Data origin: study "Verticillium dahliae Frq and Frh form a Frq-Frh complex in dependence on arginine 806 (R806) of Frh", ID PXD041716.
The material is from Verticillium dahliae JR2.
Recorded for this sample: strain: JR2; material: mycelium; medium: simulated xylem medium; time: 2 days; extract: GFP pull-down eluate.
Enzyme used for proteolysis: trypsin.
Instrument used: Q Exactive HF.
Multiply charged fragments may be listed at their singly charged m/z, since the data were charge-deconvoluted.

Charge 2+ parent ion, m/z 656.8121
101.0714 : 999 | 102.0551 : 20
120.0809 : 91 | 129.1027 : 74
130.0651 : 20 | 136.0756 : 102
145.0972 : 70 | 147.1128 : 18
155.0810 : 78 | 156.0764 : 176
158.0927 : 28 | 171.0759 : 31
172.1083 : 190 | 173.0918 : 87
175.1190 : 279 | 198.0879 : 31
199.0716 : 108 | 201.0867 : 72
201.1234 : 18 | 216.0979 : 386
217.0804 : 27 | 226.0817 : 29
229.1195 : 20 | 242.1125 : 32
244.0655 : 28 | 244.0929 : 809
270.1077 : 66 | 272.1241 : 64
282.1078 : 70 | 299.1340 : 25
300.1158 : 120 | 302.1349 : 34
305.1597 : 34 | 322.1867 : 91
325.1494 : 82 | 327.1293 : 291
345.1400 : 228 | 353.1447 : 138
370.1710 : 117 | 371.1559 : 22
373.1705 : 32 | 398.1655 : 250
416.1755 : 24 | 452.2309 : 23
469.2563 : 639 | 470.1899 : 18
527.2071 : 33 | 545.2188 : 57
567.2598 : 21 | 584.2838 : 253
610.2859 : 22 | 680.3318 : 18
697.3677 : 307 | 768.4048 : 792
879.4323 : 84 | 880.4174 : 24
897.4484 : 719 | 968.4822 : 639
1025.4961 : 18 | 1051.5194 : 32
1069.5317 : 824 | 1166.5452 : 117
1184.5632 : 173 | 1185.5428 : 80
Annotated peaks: a1 (101.0714); y9 (1069.5317); b2 (244.0929); y6 (768.4048); y7 (897.4484); y3 (469.2563); y8 (968.4822); a2 (216.0979); y5 (697.3677); b3-H2O (327.1293); y1 (175.1190); y4 (584.2838); b4-H2O (398.1655); b3 (345.1400); y10 (1184.5632); y10-H2O (1166.5452); int(DT-H2O) (199.0716); Imm-F (120.0809); y2 (322.1867); int(TA) (173.0918); y7-H2O (879.4323); int(TA-H2O) (155.0810); int(AE) (201.0867); int(TA-CO) (145.0972); int(AEA) (272.1241); b5 (545.2188); y2-NH3 (305.1597); int(TAE) (302.1349); b5-H2O (527.2071); int(TAEA) (373.1705); y9-H2O (1051.5194); b2-H2O (226.0817); y1-NH3 (158.0927); int(DT) (217.0804); y7-NH3 (880.4174); b4 (416.1755); y3-NH3 (452.2309); y4-NH3 (567.2598); int(LD) (229.1195); Imm-E (102.0551); int(LD-CO) (201.1234)
Candidate sequences:
  [+57.0215]-ADTAEALDFFR - 85%
Molecular formula: C58H85N15O20
Calculated monoisotopic mass: 1311.6095 Da
Precursor error: +0.1 ppm
Matched intensity: 86%
Protein: alcohol dehydrogenase (BJF96_g4110, A0A2J8CIU0)
Protein positions: 304-314
Taxon: Verticillium dahliae
Residues whose order the peaks leave open: none